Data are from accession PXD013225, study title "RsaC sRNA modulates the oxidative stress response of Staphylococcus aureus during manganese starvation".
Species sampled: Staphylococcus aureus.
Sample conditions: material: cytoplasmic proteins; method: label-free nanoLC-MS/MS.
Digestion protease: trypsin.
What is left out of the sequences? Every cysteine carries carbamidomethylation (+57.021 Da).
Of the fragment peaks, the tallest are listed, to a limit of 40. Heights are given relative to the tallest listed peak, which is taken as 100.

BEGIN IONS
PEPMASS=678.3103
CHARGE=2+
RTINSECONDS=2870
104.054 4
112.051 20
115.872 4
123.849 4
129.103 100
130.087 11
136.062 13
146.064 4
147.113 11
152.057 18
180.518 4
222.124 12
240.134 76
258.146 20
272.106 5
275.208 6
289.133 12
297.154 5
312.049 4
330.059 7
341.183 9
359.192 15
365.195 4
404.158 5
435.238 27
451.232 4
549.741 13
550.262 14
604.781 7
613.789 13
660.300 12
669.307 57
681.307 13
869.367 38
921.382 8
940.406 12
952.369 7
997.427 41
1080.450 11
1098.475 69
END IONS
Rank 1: EKTGAGMMDCKK (near certain)
Modified residues: only the fixed ones
Formula: C53H94N16O19S3
Calculated monoisotopic mass: 1354.6043 Da
Mass error: +1.3 ppm
Share of listed intensity explained: 81%
Bonds covered: 10 of 11
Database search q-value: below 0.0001
Measured neutral mass: 1354.606 Da
Ion assignments:
y(1) +K 147.11
y(2) +K 275.21
y(3) +C 435.24
y(4) +D 550.26
y(5) +M 681.31
y(7) +GM 869.37
y(8) +A 940.41
y(9) +G 997.43
y(10) +T 1098.48
y(10)++ 549.74
y(11)++ +K 613.79
b(2) +EK 258.15
b(3) +T 359.19
b(9) 921.38
y(1)-H2O 129.10
y(1)-NH3 130.09
y(11)-H2O++ 604.78
b(2)-H2O 240.13
b(3)-H2O 341.18
parent-H2O++ 669.31
internal-CK 289.13
internal-DCK 404.16
Imm-M 104.05